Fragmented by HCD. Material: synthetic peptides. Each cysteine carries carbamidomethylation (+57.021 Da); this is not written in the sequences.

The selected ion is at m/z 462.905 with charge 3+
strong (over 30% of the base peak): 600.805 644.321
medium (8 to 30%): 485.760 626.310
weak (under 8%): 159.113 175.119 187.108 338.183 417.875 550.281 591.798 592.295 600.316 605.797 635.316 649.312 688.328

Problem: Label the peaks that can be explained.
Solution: y1 175.119, y2 338.183, y4 600.316, y7++ 485.760, y8++ 550.281, y9++ 600.805, y10++ 644.321, b2 187.108, y9-H2O++ 591.798, y9-NH3++ 592.295, y10-H2O++ 635.316, a2 159.113

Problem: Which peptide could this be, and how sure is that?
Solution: VSTEVRDYVYR (0.99)

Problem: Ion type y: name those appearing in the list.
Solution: y1, y2, y4, y7, y8, y9 and y10.

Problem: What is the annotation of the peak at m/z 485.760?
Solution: The peak at m/z 485.760 is assigned to y7++, which represents the last 7 residues (VRDYVYR), charge 2+.

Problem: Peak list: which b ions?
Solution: b2.